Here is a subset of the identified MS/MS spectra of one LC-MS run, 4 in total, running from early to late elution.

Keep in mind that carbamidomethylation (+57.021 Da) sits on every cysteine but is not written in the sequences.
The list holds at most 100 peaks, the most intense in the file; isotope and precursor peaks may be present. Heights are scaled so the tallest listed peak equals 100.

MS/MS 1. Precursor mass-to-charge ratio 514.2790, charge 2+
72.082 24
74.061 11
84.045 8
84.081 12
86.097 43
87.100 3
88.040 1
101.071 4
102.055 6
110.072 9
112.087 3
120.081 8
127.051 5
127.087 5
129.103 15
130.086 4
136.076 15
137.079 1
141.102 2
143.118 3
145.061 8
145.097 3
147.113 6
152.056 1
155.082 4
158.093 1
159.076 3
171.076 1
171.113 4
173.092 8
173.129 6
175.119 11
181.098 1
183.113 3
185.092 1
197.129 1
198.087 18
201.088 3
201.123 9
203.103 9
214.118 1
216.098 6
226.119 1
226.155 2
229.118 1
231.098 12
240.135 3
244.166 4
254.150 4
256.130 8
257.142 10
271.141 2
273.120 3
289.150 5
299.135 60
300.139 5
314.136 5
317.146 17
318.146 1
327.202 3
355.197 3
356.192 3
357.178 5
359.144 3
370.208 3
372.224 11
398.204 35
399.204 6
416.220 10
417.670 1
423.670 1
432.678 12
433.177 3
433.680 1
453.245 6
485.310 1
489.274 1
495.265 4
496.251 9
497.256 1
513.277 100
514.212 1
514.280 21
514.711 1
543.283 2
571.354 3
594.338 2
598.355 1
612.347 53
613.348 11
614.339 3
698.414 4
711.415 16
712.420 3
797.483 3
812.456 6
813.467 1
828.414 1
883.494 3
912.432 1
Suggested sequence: [Carbamyl]-TATVVPPSGR (secure)
Bonds covered: 5 of 9
Assigned peaks: y1 175.119, y5^2+ 257.142, y7 711.415, y8 812.456, y9 883.494, b1 145.061, b2 216.098, b3 317.146, y1-NH3 158.093, y5-H2O 495.265, y5-NH3 496.251, y6-H2O 594.338, b2-H2O 198.087, b3-H2O 299.135, b4-H2O 398.204, a3 289.150, parent^2+ 514.280, internal-AT-CO 145.097, internal-AT-H2O 155.082, internal-AT 173.092, internal-TV-CO 173.129, internal-TV-H2O 183.113, internal-PS 185.092, internal-VP 197.129, internal-TV 201.123, Imm-V 72.082, Imm-T 74.061, Imm-R-NH3 112.087, b3-H2O isotope 300.139, b3 isotope 318.146, b4-H2O isotope 399.204, y5-NH3 isotope 497.256, y7 isotope 712.420, y8 isotope 813.467

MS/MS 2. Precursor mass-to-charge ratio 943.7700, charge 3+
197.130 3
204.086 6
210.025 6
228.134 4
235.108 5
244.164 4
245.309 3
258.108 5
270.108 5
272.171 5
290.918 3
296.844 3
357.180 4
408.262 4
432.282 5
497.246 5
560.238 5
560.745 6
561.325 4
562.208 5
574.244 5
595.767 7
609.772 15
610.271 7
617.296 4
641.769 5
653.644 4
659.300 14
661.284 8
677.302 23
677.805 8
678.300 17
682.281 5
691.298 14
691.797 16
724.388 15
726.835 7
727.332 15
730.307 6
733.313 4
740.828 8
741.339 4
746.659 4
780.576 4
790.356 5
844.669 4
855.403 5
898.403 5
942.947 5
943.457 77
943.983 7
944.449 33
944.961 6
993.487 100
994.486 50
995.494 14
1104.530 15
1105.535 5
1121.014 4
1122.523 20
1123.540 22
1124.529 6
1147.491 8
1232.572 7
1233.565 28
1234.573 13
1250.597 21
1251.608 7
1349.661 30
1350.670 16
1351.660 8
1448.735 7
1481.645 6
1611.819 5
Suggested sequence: [Carbamyl]-EDRKDGSCGVAYVVQEPGDYEVSVK (probable)
Bonds covered: 10 of 24
Assigned peaks: y4 432.282, y5 561.325, y6 724.388, y9 993.487, y9^2+ 497.246, y10 1122.523, y11 1250.597, y12 1349.661, y13 1448.735, y14 1611.819, b10 1147.491, b10^2+ 574.244, b11^2+ 609.772, b12^2+ 691.298, b13^2+ 740.828, b14^2+ 790.356, y10-H2O 1104.530, y11-H2O 1232.572, y11-NH3 1233.565, y11-NH3^2+ 617.296, y21-NH3^2+ 1121.014, b12-H2O^2+ 682.281, internal-VQ 228.134, internal-AY 235.108, internal-QE 258.108, internal-PGD 270.108, internal-VQE 357.180, internal-PGDYEV 661.284, b11^2+ isotope 610.271, b12^2+ isotope 691.797, y9 isotope 994.486, y9 2nd isotope 995.494, y10-H2O isotope 1105.535, y11-NH3 isotope 1234.573, y11 isotope 1251.608, y12 isotope 1350.670

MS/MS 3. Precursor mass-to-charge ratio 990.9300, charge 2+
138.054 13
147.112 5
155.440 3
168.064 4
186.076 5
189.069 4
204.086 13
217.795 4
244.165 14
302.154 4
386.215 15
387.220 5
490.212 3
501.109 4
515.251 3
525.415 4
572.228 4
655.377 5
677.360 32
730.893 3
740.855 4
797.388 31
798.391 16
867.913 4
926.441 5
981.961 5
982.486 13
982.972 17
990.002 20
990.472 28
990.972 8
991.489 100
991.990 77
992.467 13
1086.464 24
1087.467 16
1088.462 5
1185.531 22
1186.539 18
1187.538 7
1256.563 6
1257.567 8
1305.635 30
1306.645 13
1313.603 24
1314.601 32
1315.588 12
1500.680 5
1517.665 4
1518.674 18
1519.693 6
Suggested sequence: [Carbamyl]-M[Oxidation]LCGFGAVCEPNAEGPGR (probable)
Bonds covered: 9 of 17
Assigned peaks: y4 386.215, y5 515.251, y8 797.388, y9 926.441, y10 1086.464, y11 1185.531, y12 1256.563, y13 1313.603, y15 1517.665, y15-NH3 1500.680, y4 isotope 387.220, y8 isotope 798.391, y10 isotope 1087.467, y10 2nd isotope 1088.462, y11 isotope 1186.539, y11 2nd isotope 1187.538, y12 isotope 1257.567, y13 isotope 1314.601

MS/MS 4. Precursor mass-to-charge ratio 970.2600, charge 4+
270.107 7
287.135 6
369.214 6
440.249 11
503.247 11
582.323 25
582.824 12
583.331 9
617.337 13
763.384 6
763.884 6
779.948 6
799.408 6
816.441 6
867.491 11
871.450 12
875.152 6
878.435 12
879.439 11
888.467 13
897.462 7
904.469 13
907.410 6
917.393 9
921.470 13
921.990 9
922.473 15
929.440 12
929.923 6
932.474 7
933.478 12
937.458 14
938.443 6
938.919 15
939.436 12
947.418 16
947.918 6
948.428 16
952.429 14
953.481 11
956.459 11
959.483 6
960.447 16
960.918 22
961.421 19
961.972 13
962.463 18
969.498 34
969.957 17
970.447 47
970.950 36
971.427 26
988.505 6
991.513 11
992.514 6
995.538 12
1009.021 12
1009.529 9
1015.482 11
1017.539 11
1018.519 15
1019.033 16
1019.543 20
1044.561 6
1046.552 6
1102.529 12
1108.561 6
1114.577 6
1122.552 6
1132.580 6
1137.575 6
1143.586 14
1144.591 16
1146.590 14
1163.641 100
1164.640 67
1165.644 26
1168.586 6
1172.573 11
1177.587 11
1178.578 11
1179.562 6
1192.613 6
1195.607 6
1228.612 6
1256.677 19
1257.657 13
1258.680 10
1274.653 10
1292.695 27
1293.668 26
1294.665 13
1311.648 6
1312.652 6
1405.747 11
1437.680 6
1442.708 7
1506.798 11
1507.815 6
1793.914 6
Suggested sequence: TLTAAAEEEKVLGETANILETGETLEPAGAHLVLEEK as its M+1 isotope (probable) or TLTAAAEEEKVLGETAN[Deamidated]ILETGETLEPAGAHLVLEEK (outside chance)
The extra dalton could be deamidation or an isotope peak.
Bonds covered: 13 of 36
Assigned peaks, taking the likeliest candidate: y5 617.337, y7 867.491, y9 995.538, y11 1163.641, y11^2+ 582.323, y12 1292.695, y13 1405.747, y14 1506.798, y17 1793.914, y17^2+ 897.462, y18^2+ 961.972, y19^2+ 1018.519, b11 1143.586, b12 1256.677, b14 1442.708, b18^2+ 921.470, y11-NH3 1146.590, y12-H2O 1274.653, y17-H2O^2+ 888.467, y18-NH3^2+ 953.481, b4-H2O 369.214, b5-H2O 440.249, b15-H2O^2+ 763.384, b16-NH3^2+ 799.408, b23-NH3^2+ 1177.587, internal-TAN 287.135, y11^2+ isotope 582.824, y11^2+ 2nd isotope 583.331, b15-H2O^2+ isotope 763.884, b11 isotope 1144.591, y11 isotope 1164.640, y11 2nd isotope 1165.644

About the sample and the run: Sampled organism(s): Homo sapiens. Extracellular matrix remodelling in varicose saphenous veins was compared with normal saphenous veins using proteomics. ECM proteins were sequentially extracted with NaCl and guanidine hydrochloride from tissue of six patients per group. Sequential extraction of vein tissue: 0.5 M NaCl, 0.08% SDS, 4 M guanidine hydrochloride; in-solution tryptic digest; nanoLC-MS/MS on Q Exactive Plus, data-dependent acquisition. Experimental condition: material: saphenous vein tissue; clinical group: varicose vein; extract: 4 M guanidine hydrochloride extract. Ions fragmented via HCD.